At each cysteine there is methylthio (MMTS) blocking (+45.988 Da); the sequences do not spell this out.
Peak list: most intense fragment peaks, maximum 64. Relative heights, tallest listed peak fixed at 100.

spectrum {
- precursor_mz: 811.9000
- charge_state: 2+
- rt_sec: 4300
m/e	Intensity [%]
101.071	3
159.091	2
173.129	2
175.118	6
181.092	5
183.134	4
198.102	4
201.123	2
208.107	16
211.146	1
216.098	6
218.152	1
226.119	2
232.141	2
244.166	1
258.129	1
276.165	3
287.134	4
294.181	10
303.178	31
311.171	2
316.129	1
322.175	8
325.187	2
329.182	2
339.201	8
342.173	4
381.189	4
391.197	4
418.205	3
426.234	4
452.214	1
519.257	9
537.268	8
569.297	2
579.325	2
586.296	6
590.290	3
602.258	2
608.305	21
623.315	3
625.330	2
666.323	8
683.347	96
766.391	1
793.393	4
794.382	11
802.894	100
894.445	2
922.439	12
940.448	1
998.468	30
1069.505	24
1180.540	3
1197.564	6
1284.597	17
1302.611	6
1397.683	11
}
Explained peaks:
175.12,y1
232.14,y2
303.18,y3
418.21,y4
586.30,y6
683.35,y7
998.47,y9
1069.51,y10
1197.56,y11
1284.60,y12
1397.68,y13
226.12,b2
339.20,b3
426.23,b4
625.33,b6
940.45,b8
666.32,y7-NH3
1180.54,y11-NH3
208.11,b2-H2O
322.18,b3-NH3
537.27,b5-NH3
608.31,b6-NH3
793.39,b7-H2O
794.38,b7-NH3
922.44,b8-H2O
1302.61,b12-H2O
101.07,a1
802.89,precursor-H2O++
173.13,internal-IS-CO
201.12,internal-IS
211.15,internal-PI
216.10,internal-SQ
287.13,internal-SQA
311.17,internal-ISQ-H2O
316.13,internal-WE
329.18,internal-ISQ
452.21,internal-PPADA
159.09,imm(W)
Top candidate: QPISQAWEPPADAGR (confidence 99%)
Mods: none
Precursor mass error: +0.4 ppm
Intensity explained: 88%
Bonds covered: 11 of 14
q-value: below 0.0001
Neutral mass: 1621.785 Da
Order taken from the database: Q1-P2, W7-E8, P10-A11

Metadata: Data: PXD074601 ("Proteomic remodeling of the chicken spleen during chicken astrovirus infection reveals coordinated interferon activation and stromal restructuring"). Organism of origin: Gallus gallus. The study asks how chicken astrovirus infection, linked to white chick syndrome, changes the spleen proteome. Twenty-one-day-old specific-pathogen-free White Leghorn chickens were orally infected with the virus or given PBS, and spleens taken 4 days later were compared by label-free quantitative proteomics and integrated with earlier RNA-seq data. Spleen homogenized in SDS buffer, FASP digestion with trypsin/LysC after TCEP reduction and MMTS alkylation; nanoAcquity UPLC RP-18 160 min gradient, Q Exactive, data-dependent top-12 MS/MS, label-free quantification. Conditions of this sample: strain: specific-pathogen-free White Leghorn; material: spleen; time: 4 days post-infection. The proteins underwent trypsin digestion. The instrument in this experiment was Q Exactive.